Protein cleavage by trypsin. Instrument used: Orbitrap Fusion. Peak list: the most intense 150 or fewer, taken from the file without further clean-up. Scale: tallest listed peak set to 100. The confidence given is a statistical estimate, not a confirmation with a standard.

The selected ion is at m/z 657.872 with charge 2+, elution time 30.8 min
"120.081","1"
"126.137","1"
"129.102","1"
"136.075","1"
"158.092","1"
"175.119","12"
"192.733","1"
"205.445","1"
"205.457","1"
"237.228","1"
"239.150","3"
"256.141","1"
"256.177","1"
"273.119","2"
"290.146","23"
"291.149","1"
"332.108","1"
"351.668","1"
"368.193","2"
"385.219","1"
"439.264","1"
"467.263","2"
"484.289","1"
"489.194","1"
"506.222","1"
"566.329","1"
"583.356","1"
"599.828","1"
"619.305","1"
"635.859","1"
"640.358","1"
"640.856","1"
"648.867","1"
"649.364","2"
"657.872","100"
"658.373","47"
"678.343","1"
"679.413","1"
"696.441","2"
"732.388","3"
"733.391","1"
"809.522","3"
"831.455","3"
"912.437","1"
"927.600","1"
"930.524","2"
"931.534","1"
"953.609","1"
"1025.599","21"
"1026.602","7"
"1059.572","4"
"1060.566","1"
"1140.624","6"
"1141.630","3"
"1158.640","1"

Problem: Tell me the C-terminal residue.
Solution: R, arginine.

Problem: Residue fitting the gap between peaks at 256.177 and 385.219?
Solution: The interval measures 129.042 and matches glutamate (E), residue mass 129.043.

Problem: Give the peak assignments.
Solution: y1-NH3 at 158.092, y1 at 175.119, b2-NH3 at 239.150, b2 at 256.177, y2-NH3 at 273.119, y2 at 290.146, y2 M+1 at 291.149, int(TDD) at 332.108, b3-NH3 at 368.193, b3 at 385.219, b4-NH3 at 467.263, b4 at 484.289, y4-NH3 at 489.194, y4 at 506.222, b5-NH3 at 566.329, b5 at 583.356, y10-NH3++ at 599.828, y5 at 619.305, precursor-H2O++ at 648.867, precursor-NH3++ at 649.364, precursor++ at 657.872, precursor++ M+1 at 658.373, b6-NH3 at 679.413, b6 at 696.441, y6 at 732.388, y6 M+1 at 733.391, b7 at 809.522, y7 at 831.455, y8 at 930.524, y8 M+1 at 931.534, b9 at 1025.599, b9 M+1 at 1026.602, y9 at 1059.572, b10 at 1140.624, b10 M+1 at 1141.630

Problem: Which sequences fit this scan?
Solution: VREVVLLTDDR
Confidence in the match: 0.99

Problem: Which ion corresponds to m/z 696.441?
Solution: The peak at m/z 696.441 is the ion b6, which here means the first 6 residues (VREVVL), charge 1+.

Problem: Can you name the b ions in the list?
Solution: b2, b3, b4, b5, b6, b7, b9 and b10.

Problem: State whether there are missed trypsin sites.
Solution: The peptide has 1, after R2.

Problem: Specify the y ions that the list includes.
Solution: y1, y2, y4, y5, y6, y7, y8 and y9.